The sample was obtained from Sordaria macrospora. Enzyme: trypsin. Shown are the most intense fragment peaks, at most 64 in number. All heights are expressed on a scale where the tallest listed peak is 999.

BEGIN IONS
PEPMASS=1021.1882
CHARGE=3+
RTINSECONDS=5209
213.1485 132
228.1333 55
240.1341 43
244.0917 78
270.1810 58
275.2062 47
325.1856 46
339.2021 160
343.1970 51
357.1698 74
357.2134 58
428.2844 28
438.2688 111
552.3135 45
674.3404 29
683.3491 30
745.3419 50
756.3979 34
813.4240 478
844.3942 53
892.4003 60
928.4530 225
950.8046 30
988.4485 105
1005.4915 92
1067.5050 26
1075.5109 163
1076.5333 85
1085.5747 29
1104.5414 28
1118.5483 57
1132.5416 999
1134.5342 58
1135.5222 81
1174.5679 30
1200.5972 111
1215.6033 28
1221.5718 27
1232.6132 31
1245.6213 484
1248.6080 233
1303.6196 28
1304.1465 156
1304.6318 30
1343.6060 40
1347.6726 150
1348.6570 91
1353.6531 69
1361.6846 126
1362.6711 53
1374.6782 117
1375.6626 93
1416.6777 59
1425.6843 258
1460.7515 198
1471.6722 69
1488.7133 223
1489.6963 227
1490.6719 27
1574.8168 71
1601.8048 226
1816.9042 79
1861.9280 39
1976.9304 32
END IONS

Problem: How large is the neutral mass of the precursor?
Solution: Taking the proton mass 1.00728 off the m/z and then multiplying by 3 gives 3060.543 Da.

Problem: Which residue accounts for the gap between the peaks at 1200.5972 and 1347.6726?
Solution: The two peaks differ by 147.0754; this matches phenylalanine (F), residue mass 147.0684.

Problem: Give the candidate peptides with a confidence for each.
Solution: VIGSVGSDEKLDFIINELGFDGGFNYKK
Est. probability: 99%

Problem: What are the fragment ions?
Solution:
228.1333  int IN
244.0917  int NE
270.1810  b3
275.2062  y2
339.2021  b4-H2O
357.2134  b4
438.2688  y3
552.3135  y4
674.3404  b13(2+)
756.3979  y6
813.4240  y7
844.3942  b9
928.4530  y8
1075.5109  y9
1085.5747  b11
1132.5416  y10
1200.5972  b12
1245.6213  y11
1303.6196  y23(2+)
1304.1465  b25-NH3(2+)
1347.6726  b13
1374.6782  y12
1416.6777  y26-NH3(2+)
1460.7515  b14
1471.6722  y13-NH3
1488.7133  y13
1601.8048  y14
1816.9042  b17
1861.9280  y16